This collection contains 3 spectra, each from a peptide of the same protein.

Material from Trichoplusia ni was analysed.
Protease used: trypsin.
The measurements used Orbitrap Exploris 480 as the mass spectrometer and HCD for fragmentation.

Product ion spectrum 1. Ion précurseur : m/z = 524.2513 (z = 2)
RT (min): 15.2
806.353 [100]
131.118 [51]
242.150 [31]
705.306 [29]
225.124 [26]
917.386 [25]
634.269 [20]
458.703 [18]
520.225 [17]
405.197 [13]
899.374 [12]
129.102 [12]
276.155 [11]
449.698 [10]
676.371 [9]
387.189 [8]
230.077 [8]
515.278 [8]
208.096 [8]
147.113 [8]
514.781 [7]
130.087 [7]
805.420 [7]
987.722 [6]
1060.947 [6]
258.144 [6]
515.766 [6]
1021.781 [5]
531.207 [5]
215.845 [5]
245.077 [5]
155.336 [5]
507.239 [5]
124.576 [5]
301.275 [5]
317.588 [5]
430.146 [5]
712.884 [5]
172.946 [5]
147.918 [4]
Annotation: 129.10 is y1-H2O+, 130.09 is y1-NH3+, 147.11 is y1+, 225.12 is b2-NH3+, 230.08 is internal ND, 242.15 is b2+, 245.08 is internal DE, 258.14 is y2-H2O+, 276.16 is y2+, 387.19 is y3-H2O+, 405.20 is y3+, 458.70 is y8-H2O++, 520.23 is y4+, 634.27 is y5+, 705.31 is y6+, 806.35 is y7+, 917.39 is y8-NH3+
Peptide call: LQTANDEEK (99%)

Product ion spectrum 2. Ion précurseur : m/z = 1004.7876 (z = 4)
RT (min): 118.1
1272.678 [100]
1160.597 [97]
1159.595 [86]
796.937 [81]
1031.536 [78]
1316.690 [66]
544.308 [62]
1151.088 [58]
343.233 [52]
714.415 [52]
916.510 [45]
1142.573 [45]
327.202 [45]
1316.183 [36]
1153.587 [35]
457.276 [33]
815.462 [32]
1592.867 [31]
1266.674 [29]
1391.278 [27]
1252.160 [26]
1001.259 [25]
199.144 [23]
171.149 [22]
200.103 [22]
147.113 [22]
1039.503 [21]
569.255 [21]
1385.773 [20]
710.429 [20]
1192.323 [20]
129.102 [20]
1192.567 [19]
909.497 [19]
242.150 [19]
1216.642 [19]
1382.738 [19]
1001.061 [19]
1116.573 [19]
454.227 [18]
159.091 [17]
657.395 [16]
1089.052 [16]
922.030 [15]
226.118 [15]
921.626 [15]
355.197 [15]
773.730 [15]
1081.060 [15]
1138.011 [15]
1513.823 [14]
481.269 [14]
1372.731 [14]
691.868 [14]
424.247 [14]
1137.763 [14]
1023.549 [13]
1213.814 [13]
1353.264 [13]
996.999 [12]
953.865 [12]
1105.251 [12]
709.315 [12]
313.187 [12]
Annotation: 129.10 is y1-H2O+, 147.11 is y1+, 171.15 is a2+, 199.14 is b2+, 200.10 is internal AQ, 226.12 is internal QP, 242.15 is internal QL, 313.19 is internal LAQ, 327.20 is b3+, 343.23 is y3+, 355.20 is internal PEK, 454.23 is internal VQPE, 457.28 is y4+, 544.31 is y5+, 569.26 is internal PQLDD, 657.40 is y6+, 691.87 is b12++, 714.42 is y7+, 773.73 is b21+++, 796.94 is b14++, 815.46 is y8+, 909.50 is b16++, 916.51 is y9+, 1023.55 is b18++, 1031.54 is y10+, 1081.06 is b19++, 1116.57 is b20++, 1142.57 is y11-NH3+, 1151.09 is b21-H2O++, 1159.60 is y11+, 1160.60 is y11+ iso1, 1216.64 is b22++, 1252.16 is b23++, 1272.68 is y12+, 1316.18 is b24++, 1316.69 is b24++ iso1, 1372.73 is b25++, 1382.74 is b12+, 1385.77 is y13+, 1513.82 is y14+, 1592.87 is b14+
Peptide call: VVQPEKPTKPYDPIPQLDDASLAQILQDTTGISNPVK (99%)

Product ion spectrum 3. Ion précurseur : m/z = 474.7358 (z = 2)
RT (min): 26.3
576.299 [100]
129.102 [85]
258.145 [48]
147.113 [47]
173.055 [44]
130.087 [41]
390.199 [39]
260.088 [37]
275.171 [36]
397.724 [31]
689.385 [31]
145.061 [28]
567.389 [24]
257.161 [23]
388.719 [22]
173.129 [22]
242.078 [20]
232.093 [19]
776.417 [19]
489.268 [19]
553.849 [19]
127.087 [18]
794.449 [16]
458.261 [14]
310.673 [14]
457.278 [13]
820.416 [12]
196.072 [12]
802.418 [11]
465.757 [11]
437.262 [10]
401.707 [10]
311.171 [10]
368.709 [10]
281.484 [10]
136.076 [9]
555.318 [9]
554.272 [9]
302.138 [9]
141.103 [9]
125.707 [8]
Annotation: 129.10 is y1-H2O+, 130.09 is y1-NH3+, 145.06 is a2+, 147.11 is y1+, 173.06 is b2+, 232.09 is a3+, 242.08 is b3-H2O+, 257.16 is y2-H2O+, 258.15 is y2-NH3+, 260.09 is b3+, 275.17 is y2+, 390.20 is y3+, 489.27 is y4+, 576.30 is y5+, 689.39 is y6+, 776.42 is y7+
Peptide call: DGSLSVDQK (99%)

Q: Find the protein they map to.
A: Death-inducer obliterator 1 (LOC113501928, A0A7E5WEA6).